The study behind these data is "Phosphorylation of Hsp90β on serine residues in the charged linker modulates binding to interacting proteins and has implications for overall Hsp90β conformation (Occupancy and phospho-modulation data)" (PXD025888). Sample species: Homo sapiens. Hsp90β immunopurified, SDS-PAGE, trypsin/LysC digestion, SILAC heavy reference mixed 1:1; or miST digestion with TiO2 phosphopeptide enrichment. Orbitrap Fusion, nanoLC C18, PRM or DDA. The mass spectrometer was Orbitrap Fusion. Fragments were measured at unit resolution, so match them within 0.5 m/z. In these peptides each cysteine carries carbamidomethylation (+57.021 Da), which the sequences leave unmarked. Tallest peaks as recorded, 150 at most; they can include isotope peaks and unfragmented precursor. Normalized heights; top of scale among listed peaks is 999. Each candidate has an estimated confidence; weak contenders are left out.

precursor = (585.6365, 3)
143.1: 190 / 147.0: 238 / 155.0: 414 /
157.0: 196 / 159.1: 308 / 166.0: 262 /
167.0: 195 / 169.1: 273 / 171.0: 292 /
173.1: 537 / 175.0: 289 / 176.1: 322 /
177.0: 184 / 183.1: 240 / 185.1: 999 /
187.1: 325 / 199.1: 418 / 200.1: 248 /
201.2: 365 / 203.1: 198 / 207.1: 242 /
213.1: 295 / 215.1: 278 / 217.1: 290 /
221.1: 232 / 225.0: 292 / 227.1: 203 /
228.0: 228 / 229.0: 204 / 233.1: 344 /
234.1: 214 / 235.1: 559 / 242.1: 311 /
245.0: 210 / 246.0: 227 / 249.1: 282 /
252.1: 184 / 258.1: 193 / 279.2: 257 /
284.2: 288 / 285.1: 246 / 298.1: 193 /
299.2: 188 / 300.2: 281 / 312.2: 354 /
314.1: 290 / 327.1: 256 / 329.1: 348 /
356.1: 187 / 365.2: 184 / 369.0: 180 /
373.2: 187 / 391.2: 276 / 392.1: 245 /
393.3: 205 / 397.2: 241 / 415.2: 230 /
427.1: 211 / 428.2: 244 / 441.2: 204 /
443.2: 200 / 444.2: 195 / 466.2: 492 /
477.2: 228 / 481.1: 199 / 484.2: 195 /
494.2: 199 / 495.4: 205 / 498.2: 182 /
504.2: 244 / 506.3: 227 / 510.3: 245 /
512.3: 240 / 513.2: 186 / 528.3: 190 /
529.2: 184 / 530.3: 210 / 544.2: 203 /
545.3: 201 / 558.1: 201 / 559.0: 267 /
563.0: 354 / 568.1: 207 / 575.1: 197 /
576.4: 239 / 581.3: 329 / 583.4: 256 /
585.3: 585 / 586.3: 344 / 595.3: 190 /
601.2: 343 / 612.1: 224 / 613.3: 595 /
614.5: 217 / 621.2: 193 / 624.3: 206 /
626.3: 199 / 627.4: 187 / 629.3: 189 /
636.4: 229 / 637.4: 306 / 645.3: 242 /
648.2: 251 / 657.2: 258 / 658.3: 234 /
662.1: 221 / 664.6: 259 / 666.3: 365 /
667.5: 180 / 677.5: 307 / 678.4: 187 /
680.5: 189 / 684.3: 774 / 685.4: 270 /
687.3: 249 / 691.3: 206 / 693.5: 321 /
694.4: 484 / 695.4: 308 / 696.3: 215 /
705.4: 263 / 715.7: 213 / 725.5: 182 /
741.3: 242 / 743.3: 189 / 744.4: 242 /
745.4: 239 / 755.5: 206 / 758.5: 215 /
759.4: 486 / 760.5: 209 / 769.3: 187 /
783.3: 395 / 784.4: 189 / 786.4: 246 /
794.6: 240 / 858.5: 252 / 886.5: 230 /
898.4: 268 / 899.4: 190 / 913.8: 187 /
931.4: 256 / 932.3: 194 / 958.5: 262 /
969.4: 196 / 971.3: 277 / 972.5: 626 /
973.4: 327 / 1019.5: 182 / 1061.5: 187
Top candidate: K[Label:13C(6)15N(2)]LDESIYDVAFHSSK[Label:13C(6)15N(2)] [almost certain]
Molecular formula: C66[13C]12H119N15[15N]4O26
Monoisotopic mass: 1753.8858 Da
Precursor mass error: +1.1 ppm
Matched intensity: 19%
Source protein: Striatin-3 (STRN3, Q13033)
Protein positions: 767-781
Species: Homo sapiens
Residues the ladder does not order: K1-D3
Ions assigned: 155.0 (y1), 242.1 (y2), 329.1 (y3), 365.2 (b3), 466.2 (y4), 477.2 (b4-NH3), 494.2 (b4), 581.3 (b5), 595.3 (y5-H2O), 613.3 (y5), 614.5 (y5 iso1), 645.3 (b11++), 684.3 (y6), 685.4 (y6 iso1), 694.4 (b6), 783.3 (y7), 784.4 (y7 iso1), 898.4 (y8), 899.4 (y8 iso1), 972.5 (b8), 973.4 (b8 iso1), 1061.5 (y9)